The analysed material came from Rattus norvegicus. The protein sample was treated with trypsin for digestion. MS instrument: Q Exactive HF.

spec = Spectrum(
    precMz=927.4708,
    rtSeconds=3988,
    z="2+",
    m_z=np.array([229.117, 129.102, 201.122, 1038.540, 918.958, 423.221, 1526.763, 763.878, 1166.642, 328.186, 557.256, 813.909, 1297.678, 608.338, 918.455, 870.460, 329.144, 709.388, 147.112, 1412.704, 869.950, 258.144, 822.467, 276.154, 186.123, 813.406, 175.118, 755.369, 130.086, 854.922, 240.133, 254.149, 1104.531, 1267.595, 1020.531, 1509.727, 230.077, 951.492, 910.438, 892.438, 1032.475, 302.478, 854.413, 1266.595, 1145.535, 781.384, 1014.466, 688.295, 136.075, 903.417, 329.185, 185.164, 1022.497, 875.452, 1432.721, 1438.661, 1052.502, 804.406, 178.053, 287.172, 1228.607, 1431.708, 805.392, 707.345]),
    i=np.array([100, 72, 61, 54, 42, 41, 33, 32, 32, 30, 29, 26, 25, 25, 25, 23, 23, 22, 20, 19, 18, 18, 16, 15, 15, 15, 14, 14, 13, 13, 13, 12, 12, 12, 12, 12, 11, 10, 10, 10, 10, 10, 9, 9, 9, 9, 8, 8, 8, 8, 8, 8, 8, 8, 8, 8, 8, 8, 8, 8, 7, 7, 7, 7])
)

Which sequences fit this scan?
DLVNDMKSELTGKFEK
Assignment confidence: 0.99

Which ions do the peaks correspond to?
y1-H2O 129.102, y1-NH3 130.086, y1 147.112, int. GK 186.123, a2 201.122, b2 229.117, int. ND 230.077, y2-H2O 258.144, y2 276.154, int. TGK 287.172, b3 328.186, int. VND 329.144, y3 423.221, b5 557.256, y5 608.338, b6 688.295, b13-H2O^2 707.345, y6 709.388, y13-NH3^2 755.369, y13^2 763.878, b14-NH3^2 781.384, y14-H2O^2 804.406, y14^2 813.406, y14^2 13C 813.909, y7 822.467, b15^2 854.413, b15^2 13C 854.922, y15^2 869.950, b8 903.417, precursor-H2O^2 918.455, precursor-NH3^2 918.958, b9-H2O 1014.466, y9-H2O 1020.531, b9 1032.475, y9 1038.540, b10 1145.535, y10 1166.642, y11 1297.678, y12 1412.704, b13 1431.708, b13 13C 1432.721, y13-NH3 1509.727, y13 1526.763

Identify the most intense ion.
The ion b2 accounts for m/z 229.117: the first 2 residues (DL), charge 1+.

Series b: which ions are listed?
b2, b3, b5, b6, b8, b9, b10, b13 and b15.